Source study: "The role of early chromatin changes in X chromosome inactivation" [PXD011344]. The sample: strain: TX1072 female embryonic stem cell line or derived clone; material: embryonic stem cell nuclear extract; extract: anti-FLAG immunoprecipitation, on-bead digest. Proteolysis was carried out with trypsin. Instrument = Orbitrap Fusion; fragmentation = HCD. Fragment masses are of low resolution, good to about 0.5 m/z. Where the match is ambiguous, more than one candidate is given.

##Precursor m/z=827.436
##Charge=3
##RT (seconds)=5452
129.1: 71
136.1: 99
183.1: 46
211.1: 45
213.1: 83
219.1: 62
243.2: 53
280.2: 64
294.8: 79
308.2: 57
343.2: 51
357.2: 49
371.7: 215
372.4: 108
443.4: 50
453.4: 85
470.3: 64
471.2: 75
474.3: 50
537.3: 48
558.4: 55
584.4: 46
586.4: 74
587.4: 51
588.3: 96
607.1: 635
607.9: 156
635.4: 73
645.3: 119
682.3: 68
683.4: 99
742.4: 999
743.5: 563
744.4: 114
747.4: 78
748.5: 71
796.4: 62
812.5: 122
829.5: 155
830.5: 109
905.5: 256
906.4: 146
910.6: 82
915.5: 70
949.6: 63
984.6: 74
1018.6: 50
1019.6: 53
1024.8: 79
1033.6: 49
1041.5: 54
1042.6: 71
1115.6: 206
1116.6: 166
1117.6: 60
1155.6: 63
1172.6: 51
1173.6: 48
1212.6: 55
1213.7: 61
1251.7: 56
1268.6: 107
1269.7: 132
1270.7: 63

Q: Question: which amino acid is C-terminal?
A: Arginine, symbol R.

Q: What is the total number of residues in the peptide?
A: Number of residues: 24.

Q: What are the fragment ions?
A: 136.1 -> imm Y | 219.1 -> a2 | 294.8 -> y6²⁺ | 371.7 -> y8²⁺ | 453.4 -> y9²⁺ | 558.4 -> y11²⁺ | 584.4 -> b5-H2O | 588.3 -> y6 | 607.1 -> y12²⁺ | 645.3 -> y7 | 683.4 -> b13²⁺ | 742.4 -> y8 | 743.5 -> y8 13C | 812.5 -> b7-NH3 | 829.5 -> b7 | 905.5 -> y9 | 906.4 -> y9 13C | 1018.6 -> y10 | 1041.5 -> b9 | 1115.6 -> y11 | 1116.6 -> y11 13C | 1212.6 -> y12 | 1268.6 -> b12 | 1269.7 -> y13 | 1270.7 -> y13 13C

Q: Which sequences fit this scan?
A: FVLNQNLPDLGGPPLYPGPTGSAR, probability 99%

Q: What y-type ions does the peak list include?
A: y6, y7, y8, y9, y10, y11, y12 and y13.

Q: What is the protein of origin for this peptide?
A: KN motif and ankyrin repeat domain-containing protein 3 (Kank3, Q9Z1P7), residues 4 to 27.

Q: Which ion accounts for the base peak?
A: Assignment for m/z 742.4: y8, i.e. the last 8 residues (PGPTGSAR), charge 1+.

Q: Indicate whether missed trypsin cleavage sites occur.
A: Zero missed sites.